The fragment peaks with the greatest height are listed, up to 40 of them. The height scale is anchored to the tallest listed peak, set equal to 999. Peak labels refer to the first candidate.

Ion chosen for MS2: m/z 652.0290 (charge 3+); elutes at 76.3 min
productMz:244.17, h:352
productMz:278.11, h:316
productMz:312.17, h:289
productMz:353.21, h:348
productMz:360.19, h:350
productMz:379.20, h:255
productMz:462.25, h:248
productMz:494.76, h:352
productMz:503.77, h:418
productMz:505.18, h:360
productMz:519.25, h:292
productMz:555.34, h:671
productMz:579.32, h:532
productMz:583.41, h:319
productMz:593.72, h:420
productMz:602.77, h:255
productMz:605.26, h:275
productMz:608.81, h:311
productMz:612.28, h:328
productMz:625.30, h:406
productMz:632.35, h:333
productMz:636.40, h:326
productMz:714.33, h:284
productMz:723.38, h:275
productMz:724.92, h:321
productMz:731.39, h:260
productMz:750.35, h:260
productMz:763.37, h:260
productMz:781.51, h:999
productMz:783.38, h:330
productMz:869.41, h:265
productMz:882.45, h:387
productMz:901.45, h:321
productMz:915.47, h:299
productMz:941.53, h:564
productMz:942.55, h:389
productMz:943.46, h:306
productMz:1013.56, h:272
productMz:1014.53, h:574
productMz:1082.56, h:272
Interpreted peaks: 244.17 y2, 555.34 y5, 781.51 y7, 579.32 b5, 1013.56 b9, 462.25 b4-18, 632.35 b6-18, 882.45 b8-18
Sequence: TLHQVASYLC[+57.0215]LLPTLPK
Probability correct: 0.70
Precursor neutral mass: 1953.065 Da

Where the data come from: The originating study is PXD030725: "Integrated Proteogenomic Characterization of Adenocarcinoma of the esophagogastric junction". The sample under study is from Homo sapiens. The sample: material: esophagogastric junction tissue. Enzyme used for proteolysis: trypsin. Spectrometer: autoflex.